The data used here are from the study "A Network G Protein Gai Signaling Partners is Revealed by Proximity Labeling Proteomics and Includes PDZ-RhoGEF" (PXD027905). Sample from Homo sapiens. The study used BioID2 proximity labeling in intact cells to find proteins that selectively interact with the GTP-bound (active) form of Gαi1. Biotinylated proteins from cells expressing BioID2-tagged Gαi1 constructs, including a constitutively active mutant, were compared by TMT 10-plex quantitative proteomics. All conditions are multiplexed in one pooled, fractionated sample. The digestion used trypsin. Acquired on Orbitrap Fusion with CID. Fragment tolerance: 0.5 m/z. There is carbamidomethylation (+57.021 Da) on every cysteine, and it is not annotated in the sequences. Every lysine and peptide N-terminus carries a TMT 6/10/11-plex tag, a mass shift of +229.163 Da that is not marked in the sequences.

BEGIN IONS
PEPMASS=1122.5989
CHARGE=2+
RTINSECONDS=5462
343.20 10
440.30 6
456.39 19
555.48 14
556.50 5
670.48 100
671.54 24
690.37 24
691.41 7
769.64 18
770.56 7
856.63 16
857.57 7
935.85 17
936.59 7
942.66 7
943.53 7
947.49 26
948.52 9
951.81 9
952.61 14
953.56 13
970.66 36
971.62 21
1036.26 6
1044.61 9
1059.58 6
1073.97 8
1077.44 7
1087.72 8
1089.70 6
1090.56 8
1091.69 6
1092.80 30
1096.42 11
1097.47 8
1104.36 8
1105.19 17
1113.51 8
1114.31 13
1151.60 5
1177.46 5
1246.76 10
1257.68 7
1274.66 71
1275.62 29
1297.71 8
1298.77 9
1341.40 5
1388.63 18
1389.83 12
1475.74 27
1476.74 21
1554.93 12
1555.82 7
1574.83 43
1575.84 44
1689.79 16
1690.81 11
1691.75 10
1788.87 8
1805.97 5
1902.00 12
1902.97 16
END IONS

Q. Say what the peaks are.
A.
440.30: y3 +QHR
690.37: y5 +HL
947.49: y7 +QE
1274.66: y10 +PTE
1388.63: y11 +N
1475.74: y12 +S
1574.83: y13 +V
1689.79: y14 +D
1788.87: y15 +V
1902.00: y16 +L
951.81: y16^2+
343.20: b1 +I
456.39: b2 +L
555.48: b3 +V
670.48: b4 +D
769.64: b5 +V
856.63: b6 +S
970.66: b7 +N
1297.71: b10 +PTE
1554.93: b12 +QE
1059.58: y8-NH3
1257.68: y10-NH3
952.61: b7-H2O
1151.60: b9-NH3
942.66: a7
1113.51: p-H2O^2+
556.50: b3 M+1
671.54: b4 M+1
691.41: y5 M+1
770.56: b5 M+1
857.57: b6 M+1
948.52: y7 M+1
971.62: b7 M+1
1275.62: y10 M+1
1389.83: y11 M+1
1476.74: y12 M+1
1555.82: b12 M+1
1575.84: y13 M+1
1690.81: y14 M+1
1902.97: y16 M+1

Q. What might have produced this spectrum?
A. {"ILVDVSNPTEQEHLQHR": "99%"}

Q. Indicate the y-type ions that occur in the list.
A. y3, y5, y7, y10, y11, y12, y13, y14, y15 and y16.